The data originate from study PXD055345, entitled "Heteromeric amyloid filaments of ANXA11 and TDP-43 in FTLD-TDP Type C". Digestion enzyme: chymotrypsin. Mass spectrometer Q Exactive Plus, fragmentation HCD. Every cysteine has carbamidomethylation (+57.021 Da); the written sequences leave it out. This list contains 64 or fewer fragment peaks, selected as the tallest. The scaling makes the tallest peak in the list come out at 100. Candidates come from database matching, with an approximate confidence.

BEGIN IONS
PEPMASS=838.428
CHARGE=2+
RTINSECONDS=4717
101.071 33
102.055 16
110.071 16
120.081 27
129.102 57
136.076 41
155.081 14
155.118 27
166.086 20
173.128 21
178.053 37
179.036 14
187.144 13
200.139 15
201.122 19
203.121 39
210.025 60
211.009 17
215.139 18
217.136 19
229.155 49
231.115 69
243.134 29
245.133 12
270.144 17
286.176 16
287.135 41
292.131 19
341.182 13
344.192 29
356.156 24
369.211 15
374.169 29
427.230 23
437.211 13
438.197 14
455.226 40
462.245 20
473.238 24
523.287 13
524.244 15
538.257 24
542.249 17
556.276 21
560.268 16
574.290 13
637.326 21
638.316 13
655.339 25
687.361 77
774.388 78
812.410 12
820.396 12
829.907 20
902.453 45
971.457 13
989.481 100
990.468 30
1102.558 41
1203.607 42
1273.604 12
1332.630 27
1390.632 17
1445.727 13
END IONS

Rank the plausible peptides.
* VMLETLSQSPQGRVM - high

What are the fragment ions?
989.481 = b9 | 774.388 = y7 | 687.361 = b6 | 231.115 = b2 | 902.453 = b8 | 1203.607 = y11 | 1102.558 = y10 | 455.226 = b4-H2O | 203.121 = a2 | 101.071 = immonium Q | 344.192 = b3 | 374.169 = MLE internal | 1332.630 = y12 | 473.238 = b4 | 556.276 = b5-H2O | 462.245 = y4 | 829.907 = prec-NH3^2+ | 102.055 = immonium E | 971.457 = y9-H2O | 1445.727 = y13 | 574.290 = b5